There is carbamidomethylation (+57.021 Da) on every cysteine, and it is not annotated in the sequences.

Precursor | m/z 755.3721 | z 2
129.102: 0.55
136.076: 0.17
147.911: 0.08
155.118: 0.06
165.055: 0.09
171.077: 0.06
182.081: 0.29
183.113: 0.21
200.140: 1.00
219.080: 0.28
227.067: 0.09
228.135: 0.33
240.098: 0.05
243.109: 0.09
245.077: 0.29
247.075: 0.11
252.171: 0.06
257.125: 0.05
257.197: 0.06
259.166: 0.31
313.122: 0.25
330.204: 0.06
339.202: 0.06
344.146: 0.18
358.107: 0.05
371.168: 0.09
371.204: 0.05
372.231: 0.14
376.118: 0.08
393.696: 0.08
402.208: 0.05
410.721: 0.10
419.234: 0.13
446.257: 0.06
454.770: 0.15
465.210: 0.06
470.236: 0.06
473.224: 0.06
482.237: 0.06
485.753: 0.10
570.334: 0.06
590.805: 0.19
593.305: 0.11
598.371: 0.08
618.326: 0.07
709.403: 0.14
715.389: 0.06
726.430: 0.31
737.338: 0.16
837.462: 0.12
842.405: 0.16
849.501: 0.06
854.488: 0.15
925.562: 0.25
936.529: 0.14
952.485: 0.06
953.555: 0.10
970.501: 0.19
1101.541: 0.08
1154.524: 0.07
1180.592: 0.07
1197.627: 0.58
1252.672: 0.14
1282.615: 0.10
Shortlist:
1. NLKKNQQVEDMY (0.99)
Elemental formula: C64H104N18O22S
Theoretical neutral mass: 1508.7293 Da
Matched intensity: 63%
Cleavages seen: 8 of 11
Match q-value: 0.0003
Protein's organism: Caenorhabditis elegans
Assigned peaks:
* 200.140 = a(2)
* 1197.627 = b(10)
* 228.135 = b(2)
* 726.430 = b(6)
* 245.077 = int ED
* 182.081 = y(1)
* 219.080 = int DM-28
* 313.122 = y(2)
* 925.562 = a(8)
* 590.805 = b(10)-17^2
* 344.146 = int VED
* 136.076 = imm Y
* 854.488 = b(7)
* 936.529 = b(8)-17
* 709.403 = b(6)-17
* 419.234 = b(7)-17^2
* 837.462 = b(7)-17
* 247.075 = int DM
* 1282.615 = y(10)
* 953.555 = b(8)
* 227.067 = int ED-18
* 243.109 = int NQ
* 371.168 = int NQQ
* 598.371 = b(5)
* 376.118 = int EDM
* 1154.524 = y(9)
* 1180.592 = b(10)-17
* 339.202 = b(3)-17
* 257.197 = int KK
* 470.236 = int NQQV
* 371.204 = int KNQ
* 257.125 = int QQ
* 358.107 = int EDM-18

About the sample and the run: organism=Caenorhabditis elegans. Experimental condition: strain: syp-4::ha(ie29); gfp::cosa-1(meIs8); genotype: HA-tagged SYP-4, GFP-tagged COSA-1; material: meiotic nuclei from germline; time: young adult (48 hours after L1); medium: peptone-enriched nematode growth medium with E. coli OP50; treatment: bait: anti-HA antibody (SYP-4::HA); extract: anti-HA immunoprecipitation, in-gel digestion. enzyme=chymotrypsin.